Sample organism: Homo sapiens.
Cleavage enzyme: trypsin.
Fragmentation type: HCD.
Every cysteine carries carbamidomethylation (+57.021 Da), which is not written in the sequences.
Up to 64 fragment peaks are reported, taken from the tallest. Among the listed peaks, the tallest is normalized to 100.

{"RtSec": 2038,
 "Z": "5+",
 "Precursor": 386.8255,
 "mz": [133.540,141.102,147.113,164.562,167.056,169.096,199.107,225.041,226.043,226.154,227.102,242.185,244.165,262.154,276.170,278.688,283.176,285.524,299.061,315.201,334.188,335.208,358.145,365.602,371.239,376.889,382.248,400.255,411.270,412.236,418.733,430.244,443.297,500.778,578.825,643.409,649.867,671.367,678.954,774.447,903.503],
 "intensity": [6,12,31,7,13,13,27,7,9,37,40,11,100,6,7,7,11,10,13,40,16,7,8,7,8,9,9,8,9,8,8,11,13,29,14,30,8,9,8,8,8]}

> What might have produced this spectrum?
- LKGPKFKMPEMSIKAPK (very high)

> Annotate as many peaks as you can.
y2 (244.17); y3 (315.20); internal PE (227.10); y2-H2O (226.15); y1 (147.11); y6 (643.41); y9++ (500.78); internal PE-CO (199.11); y9+++ (334.19); b10++ (578.83); y4 (443.30); internal AP (169.10); b3-H2O++ (141.10); internal GPKF (430.24); internal KGP (283.18); b2 (242.19); internal KGPK (411.27); y7 (774.45); y8 (903.50); b7++ (400.26); internal KF (276.17)

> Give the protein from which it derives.
Neuroblast differentiation-associated protein AHNAK (AHNAK, Q09666), residues 4704 to 4720.

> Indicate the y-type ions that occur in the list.
y1, y2, y3, y4, y6, y7, y8 and y9.

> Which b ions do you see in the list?
b2, b7 and b10.

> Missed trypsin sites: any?
Uncut after K2, K5, K7 and K14; total 4.